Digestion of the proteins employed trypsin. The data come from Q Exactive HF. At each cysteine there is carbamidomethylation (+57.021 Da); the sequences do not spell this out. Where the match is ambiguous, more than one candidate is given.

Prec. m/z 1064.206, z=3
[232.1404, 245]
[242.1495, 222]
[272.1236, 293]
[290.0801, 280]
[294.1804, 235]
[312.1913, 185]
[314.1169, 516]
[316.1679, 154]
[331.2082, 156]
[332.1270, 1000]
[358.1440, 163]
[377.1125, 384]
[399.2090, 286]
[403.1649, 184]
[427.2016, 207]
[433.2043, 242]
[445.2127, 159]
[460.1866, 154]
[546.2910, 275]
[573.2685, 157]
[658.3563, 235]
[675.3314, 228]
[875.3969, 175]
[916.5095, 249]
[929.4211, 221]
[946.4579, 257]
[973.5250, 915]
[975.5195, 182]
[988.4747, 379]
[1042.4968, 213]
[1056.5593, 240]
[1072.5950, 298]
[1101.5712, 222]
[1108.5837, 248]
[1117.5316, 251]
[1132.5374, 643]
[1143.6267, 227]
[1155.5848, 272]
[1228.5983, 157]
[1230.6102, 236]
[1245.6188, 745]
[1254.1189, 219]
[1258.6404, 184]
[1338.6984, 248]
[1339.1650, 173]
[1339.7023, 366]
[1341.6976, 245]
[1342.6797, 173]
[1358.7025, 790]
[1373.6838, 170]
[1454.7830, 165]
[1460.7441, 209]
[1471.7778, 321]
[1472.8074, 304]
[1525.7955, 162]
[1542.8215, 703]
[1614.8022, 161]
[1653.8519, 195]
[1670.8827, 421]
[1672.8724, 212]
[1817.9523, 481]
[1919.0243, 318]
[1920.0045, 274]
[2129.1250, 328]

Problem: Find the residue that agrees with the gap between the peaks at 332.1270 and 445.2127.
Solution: That is a gap of 113.0857, so it matches leucine or isoleucine (L/I) (residue mass 113.0841).

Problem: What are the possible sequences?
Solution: {"EAMIAGLCESPLTFQAIIIWRDELNDGK": "very strong"}

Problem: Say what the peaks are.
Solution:
  433.2043 y4
  546.2910 y5
  675.3314 y6
  946.4579 y8
  1132.5374 y9
  1245.6188 y10
  1358.7025 y11
  1471.7778 y12
  1542.8215 y13
  1670.8827 y14
  1817.9523 y15
  1919.0243 y16
  2129.1250 y18
  1108.5837 y19²⁺
  1373.6838 y24²⁺
  332.1270 b3
  445.2127 b4
  573.2685 b6
  1258.6404 b22²⁺
  929.4211 y8-NH3
  1228.5983 y10-NH3
  1341.6976 y11-NH3
  1454.7830 y12-NH3
  1525.7955 y13-NH3
  1653.8519 y14-NH3
  1056.5593 y18-NH3²⁺
  314.1169 b3-H2O
  427.2016 b4-H2O
  242.1495 int(IAG)
  290.0801 int(CE)
  294.1804 int(PLT-H2O)
  312.1913 int(PLT)
  316.1679 int(AMI)
  377.1125 int(CES)
  403.1649 int(LCE)
  460.1866 int(GLCE)
  658.3563 int(PLTFQA)

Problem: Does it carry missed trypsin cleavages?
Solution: Cleavage did not occur after R21; the total is 1.